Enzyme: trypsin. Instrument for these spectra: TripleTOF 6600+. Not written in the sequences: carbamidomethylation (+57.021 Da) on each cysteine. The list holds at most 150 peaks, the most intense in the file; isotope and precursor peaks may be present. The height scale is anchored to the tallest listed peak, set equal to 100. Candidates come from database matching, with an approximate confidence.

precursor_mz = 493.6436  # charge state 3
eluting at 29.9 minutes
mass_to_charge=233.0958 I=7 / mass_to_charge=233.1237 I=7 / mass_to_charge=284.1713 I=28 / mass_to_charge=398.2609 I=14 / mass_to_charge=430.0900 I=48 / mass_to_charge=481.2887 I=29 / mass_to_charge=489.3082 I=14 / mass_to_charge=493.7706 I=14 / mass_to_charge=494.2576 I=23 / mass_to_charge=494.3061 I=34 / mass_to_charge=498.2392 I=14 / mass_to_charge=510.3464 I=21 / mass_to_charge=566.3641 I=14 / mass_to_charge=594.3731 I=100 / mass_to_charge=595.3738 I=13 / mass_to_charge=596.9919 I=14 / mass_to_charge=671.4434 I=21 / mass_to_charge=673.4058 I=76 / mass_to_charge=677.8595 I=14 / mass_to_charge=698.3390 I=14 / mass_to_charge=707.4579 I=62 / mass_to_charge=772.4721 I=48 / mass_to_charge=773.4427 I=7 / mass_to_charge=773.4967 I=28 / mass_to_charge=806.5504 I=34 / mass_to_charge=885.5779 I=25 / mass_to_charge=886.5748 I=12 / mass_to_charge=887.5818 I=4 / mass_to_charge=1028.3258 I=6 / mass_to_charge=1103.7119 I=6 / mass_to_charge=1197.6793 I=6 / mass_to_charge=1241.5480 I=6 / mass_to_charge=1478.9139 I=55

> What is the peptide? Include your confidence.
  RNLPILVYLLHK (99%)

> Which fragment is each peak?
  284.1713 y2
  481.2887 b4
  489.3082 internal ILVY
  594.3731 b5
  595.3738 b5 13C
  673.4058 y5
  707.4579 b6
  772.4721 y6
  1478.9139 precursor